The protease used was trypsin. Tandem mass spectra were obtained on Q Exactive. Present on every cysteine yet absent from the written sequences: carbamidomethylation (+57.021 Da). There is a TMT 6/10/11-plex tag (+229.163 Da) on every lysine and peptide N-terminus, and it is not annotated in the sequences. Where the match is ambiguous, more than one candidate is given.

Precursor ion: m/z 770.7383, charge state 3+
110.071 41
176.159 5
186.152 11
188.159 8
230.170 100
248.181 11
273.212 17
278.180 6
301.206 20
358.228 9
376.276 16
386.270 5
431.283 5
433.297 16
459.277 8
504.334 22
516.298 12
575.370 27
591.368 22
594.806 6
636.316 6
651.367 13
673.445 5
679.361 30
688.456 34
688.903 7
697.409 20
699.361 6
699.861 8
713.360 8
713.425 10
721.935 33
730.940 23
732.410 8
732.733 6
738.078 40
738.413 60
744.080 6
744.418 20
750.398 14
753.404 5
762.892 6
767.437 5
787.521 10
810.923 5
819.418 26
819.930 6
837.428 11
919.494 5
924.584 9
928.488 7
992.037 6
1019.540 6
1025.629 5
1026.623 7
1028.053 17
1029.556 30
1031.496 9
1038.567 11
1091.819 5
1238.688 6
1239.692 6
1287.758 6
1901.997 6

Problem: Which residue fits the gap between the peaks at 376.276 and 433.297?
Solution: A difference of 57.021 is observed; it matches glycine (G), residue mass 57.021.

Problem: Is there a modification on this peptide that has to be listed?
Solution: The answer is yes: phosphorylation on S7.

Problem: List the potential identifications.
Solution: AGTGYAS[Phospho]PDRTHVLAAGK (confidence 0.99)

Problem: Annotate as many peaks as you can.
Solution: 110.07 immonium H, 230.17 cleaved tag, 273.21 a1, 301.21 b1, 358.23 b2, 376.28 y1, 431.28 a3, 433.30 y2, 459.28 b3, 504.33 y3, 516.30 b4, 575.37 y4, 591.37 y9++, 651.37 a5, 679.36 b5, 688.46 y5, 697.41 y11++, 713.36 b12-H3PO4++, 738.08 p-H3PO4+++, 738.41 p-H3PO4+++ iso1, 750.40 b6, 762.89 b13-H3PO4++, 767.44 y13-H3PO4++, 787.52 y6, 819.42 b7-H3PO4, 924.58 y7, 1025.63 y8, 1026.62 y8 iso1, 1031.50 b9-H3PO4